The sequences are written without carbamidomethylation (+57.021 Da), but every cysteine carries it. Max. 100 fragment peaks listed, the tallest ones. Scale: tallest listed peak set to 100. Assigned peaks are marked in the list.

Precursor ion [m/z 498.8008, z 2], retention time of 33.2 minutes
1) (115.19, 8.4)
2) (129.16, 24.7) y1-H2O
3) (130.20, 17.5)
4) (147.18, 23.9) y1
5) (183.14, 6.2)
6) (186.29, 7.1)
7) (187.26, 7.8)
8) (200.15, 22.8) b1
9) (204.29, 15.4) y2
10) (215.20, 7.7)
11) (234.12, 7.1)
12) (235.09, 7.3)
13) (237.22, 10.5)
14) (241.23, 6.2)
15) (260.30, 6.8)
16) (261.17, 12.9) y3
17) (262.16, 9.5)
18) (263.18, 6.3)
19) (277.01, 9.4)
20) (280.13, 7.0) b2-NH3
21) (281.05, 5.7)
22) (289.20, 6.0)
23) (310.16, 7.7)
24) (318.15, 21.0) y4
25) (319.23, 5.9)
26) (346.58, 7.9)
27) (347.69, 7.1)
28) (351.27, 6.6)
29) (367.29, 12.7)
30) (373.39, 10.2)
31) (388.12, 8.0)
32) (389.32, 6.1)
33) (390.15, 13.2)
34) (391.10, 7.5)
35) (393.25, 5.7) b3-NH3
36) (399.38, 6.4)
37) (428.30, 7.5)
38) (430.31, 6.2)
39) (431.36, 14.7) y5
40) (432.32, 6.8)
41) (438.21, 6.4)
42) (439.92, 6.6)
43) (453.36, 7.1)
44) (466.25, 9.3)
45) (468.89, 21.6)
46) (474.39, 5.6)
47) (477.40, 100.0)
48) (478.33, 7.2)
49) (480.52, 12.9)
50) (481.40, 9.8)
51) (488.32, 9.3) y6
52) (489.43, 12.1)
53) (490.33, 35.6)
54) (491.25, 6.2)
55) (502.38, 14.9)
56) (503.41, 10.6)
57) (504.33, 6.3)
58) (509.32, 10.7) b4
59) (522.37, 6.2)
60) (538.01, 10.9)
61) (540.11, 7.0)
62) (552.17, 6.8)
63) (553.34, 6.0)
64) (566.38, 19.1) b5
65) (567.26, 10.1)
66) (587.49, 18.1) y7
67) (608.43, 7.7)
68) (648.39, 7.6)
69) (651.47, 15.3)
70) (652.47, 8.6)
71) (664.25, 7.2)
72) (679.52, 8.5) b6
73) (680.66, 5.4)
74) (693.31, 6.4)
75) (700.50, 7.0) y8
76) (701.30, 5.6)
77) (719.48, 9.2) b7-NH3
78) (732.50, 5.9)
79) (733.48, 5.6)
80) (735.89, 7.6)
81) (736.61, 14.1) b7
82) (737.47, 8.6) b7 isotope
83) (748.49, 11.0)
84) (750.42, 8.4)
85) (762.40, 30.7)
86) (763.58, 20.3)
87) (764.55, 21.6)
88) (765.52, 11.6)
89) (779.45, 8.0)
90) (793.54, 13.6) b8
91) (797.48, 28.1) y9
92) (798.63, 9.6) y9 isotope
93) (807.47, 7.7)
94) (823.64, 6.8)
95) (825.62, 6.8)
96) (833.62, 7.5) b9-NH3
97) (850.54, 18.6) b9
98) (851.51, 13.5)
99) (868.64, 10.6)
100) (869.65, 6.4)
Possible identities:
* [Carbamyl]-RPIVGLGGGK	90%
Modified residues: carbamylation on the N-terminus
Formula: C43H77N15O12
Bond coverage: 9 of 9
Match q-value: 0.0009
Source protein: Four and a half LIM domains protein 3 (FHL3, Q13643)

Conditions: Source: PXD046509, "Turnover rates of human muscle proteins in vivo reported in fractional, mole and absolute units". Species: Homo sapiens. Three physically active volunteers drank deuterium oxide daily for 12 days, with vastus lateralis biopsies taken on days 8 and 12. Label-free proteomics measured protein abundance and fractional turnover from peptide mass isotopomer changes, to compare turnover in fractional, molar and absolute units. The sample: material: vastus lateralis muscle; clinical group: healthy, physically active; treatment: daily deuterium oxide (D2O) intake; time: day 8 of D2O intake. Proteins were digested with trypsin. Precursors were fragmented using HCD; instrument: Q Exactive HF. Fragment masses are of low resolution, good to about 0.5 m/z.